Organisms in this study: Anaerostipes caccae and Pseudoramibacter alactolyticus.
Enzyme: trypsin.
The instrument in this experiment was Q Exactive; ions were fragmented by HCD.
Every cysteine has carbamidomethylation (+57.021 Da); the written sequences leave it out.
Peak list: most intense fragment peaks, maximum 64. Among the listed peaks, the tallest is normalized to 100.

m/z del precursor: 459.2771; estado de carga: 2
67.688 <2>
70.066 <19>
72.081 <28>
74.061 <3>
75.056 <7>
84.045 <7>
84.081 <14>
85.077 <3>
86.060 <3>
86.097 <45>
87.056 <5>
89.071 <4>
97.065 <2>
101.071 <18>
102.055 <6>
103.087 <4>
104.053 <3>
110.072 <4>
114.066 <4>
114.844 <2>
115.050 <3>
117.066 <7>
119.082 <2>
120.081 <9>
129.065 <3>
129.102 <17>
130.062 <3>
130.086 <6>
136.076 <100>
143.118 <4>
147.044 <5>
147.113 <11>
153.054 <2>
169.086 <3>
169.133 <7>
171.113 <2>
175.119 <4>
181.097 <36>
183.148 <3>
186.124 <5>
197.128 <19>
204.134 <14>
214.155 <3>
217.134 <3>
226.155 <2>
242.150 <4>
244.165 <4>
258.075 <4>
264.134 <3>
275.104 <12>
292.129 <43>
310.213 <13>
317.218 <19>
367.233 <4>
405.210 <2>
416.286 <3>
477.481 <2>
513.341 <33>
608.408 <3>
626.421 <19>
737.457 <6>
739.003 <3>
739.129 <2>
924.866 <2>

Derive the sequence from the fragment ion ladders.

For the precursor at m/z 459.2771 in charge state 2+, the neutral mass is 916.540 Da.

y series from the C-terminal end, starting value H2O + H+ (19.018):
y1 147.113: +128.095 = K
y2 204.134: +57.021 = G
y3 317.218: +113.084 = L/I
y4 416.286: +99.068 = V
y5 513.341: +97.055 = P
y6 626.421: +113.080 = L/I
Remainder from the last y ion to MH+: 291.13 = a gap, perhaps Q + Y

b ladder, read from the N-terminal end, beginning with a proton (1.007):
b2 292.129: +291.122 = a gap, perhaps Q + Y
b3 405.210: +113.081 = L/I

These singly charged ions give only part of the sequence: [291.122 Da]LPVLGK. Any L could be I.

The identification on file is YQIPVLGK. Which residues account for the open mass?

291.122: YQ, 291.122 by calculation
Its calculated mass is 916.538 Da, and the precursor gives 916.540.

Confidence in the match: 99%
Annotation: 136.08 [immonium Y], 86.10 [immonium L/I], 292.13 [b2], 513.34 [y5], 72.08 [immonium V], 70.07 [immonium P], 317.22 [y3], 197.13 [int. PV], 626.42 [y6], 101.07 [immonium Q], 129.10 [y1-H2O], 84.08 [immonium K-NH3], 204.13 [y2], 310.21 [int. IPV], 275.10 [b2-NH3], 147.11 [y1], 169.13 [int. PV-CO], 84.05 [immonium Q-NH3], 130.09 [y1-NH3], 737.46 [y7-NH3], 186.12 [y2-H2O], 367.23 [int. PVLG], 242.15 [int. QI], 143.12 [int. LG-CO], 416.29 [y4], 264.13 [a2], 214.16 [int. QI-CO], 405.21 [b3], 171.11 [int. LG]